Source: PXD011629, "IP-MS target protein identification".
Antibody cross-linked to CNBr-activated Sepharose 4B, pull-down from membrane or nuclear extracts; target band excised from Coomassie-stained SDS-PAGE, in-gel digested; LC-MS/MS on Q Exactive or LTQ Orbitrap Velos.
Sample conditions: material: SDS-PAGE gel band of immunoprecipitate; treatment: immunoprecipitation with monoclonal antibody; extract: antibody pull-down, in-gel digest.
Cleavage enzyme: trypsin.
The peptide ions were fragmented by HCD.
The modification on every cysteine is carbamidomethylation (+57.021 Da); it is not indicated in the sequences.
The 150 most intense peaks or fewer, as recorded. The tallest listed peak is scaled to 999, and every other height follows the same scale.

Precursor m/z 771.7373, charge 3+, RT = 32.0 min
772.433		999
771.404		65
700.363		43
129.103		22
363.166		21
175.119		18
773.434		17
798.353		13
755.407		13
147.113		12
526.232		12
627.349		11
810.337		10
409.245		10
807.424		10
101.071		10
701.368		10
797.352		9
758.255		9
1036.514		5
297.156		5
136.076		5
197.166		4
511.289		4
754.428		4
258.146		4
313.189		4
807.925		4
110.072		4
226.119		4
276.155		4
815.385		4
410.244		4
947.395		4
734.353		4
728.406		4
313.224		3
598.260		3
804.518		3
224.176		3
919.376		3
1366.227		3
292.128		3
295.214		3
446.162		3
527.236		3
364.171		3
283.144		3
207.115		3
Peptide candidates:
#1 KLALQLHPDRNPDDPQAQEK: probable, 90%
Modifications: none
Chemical formula: C99H161N31O33
Calculated mass: 2312.1873 Da
Mass error: +1.2 ppm
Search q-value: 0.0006
From protein: DnaJ homolog subfamily B member 11 (DNAJB11, Q9UBS4)
Protein positions: 47-66
Species: Homo sapiens
Measured neutral mass: 2312.190 Da
Assigned peaks:
147.113,y1
276.155,y2
700.363,y6
815.385,y7
1036.514,y18 2+
313.224,b3
804.518,b7
807.424,b14 2+
129.103,y1-H2O
258.146,y2-H2O
224.176,b2-H2O
295.214,b3-H2O
297.156,int. PQA
313.189,int. ALQ
101.071,imm(Q)
110.072,imm(H)
701.368,y6 M+1
807.925,b14 2+ M+1